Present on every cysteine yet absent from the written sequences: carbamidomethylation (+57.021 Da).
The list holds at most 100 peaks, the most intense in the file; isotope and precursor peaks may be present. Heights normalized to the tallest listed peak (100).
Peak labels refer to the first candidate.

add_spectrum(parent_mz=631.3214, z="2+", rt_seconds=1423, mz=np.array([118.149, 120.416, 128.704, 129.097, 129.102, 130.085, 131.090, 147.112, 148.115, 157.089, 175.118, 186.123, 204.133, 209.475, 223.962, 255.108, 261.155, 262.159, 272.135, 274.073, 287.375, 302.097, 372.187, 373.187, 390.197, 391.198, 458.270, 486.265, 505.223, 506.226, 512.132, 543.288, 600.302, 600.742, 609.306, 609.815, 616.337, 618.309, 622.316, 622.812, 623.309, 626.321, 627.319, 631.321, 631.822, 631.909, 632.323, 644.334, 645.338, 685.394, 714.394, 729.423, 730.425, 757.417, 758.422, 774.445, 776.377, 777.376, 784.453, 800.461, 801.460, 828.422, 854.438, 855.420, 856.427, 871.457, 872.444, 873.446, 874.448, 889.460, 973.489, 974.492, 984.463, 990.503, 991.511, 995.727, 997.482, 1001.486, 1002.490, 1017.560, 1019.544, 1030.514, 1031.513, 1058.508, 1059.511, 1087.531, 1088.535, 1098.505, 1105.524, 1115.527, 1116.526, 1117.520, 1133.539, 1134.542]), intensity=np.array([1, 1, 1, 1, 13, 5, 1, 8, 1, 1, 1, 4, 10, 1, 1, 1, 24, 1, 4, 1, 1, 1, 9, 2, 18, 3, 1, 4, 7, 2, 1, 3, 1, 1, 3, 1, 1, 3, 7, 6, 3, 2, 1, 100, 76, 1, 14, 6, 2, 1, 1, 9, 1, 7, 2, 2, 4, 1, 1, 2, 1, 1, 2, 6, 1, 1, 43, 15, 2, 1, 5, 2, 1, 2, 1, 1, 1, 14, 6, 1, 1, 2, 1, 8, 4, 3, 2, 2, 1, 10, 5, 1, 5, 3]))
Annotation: 147.112 is y1 +K | 204.133 is y2 +G | 261.155 is y3 +G | 390.197 is y4 +E | 505.223 is y5 +D | 618.309 is y6 +I | 776.377 is y8 +GT | 889.460 is y9 +I | 990.503 is y10 +T | 1105.524 is y11 +D | 272.135 is b2 +RD | 486.265 is b4 +TI | 543.288 is b5 +G | 644.334 is b6 +T | 757.417 is b7 +I | 872.444 is b8 +D | 1001.486 is b9 +E | 1058.508 is b10 +G | 1115.527 is b11 +G | 129.102 is y1-H2O | 130.085 is y1-NH3 | 186.123 is y2-H2O | 372.187 is y4-H2O | 600.302 is y6-H2O | 871.457 is y9-H2O | 973.489 is y10-NH3 | 1087.531 is y11-H2O | 255.108 is b2-NH3 | 626.321 is b6-H2O | 854.438 is b8-H2O | 855.420 is b8-NH3 | 984.463 is b9-NH3 | 1098.505 is b11-NH3 | 458.270 is a4 | 616.337 is a6 | 729.423 is a7 | 1030.514 is a10 | 622.316 is precursor-H2O²⁺ | 631.321 is precursor²⁺ | 302.097 is int. DEG | 131.090 is y1-NH3 13C | 148.115 is y1 13C | 262.159 is y3 13C | 373.187 is y4-H2O 13C | 391.198 is y4 13C | 506.226 is y5 13C | 622.812 is precursor-H2O²⁺ 13C | 623.309 is precursor-H2O²⁺ 13C2 | 627.319 is b6-H2O 13C | 631.822 is precursor²⁺ 13C | 632.323 is precursor²⁺ 13C2 | 645.338 is b6 13C | 730.425 is a7 13C | 758.422 is b7 13C | 777.376 is y8 13C | 856.427 is b8-NH3 13C | 873.446 is b8 13C | 874.448 is b8 13C2 | 974.492 is y10-NH3 13C | 991.511 is y10 13C | 1002.490 is b9 13C | 1031.513 is a10 13C | 1059.511 is b10 13C | 1088.535 is y11-H2O 13C | 1116.526 is b11 13C
Assignment: RDTIGTIDEGGK
Match confidence: 99%
Modifications: none
Bonds covered: 11 of 11
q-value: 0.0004
Protein match: 4Fe-4S ferredoxin, iron-sulfur binding domain protein (Fjoh_2539, A5FGW2)
Residues: 10-21
Termini: one end was not made by the enzyme
Order taken from the database: none

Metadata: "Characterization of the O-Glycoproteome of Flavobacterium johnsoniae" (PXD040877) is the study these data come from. Derived from Flavobacterium johnsoniae UW101. Sample details: strain: UW101; extract: SDS-PAGE gel bands, trypsin digest. The digest was prepared with trypsin. The spectra were recorded on Orbitrap Fusion Lumos.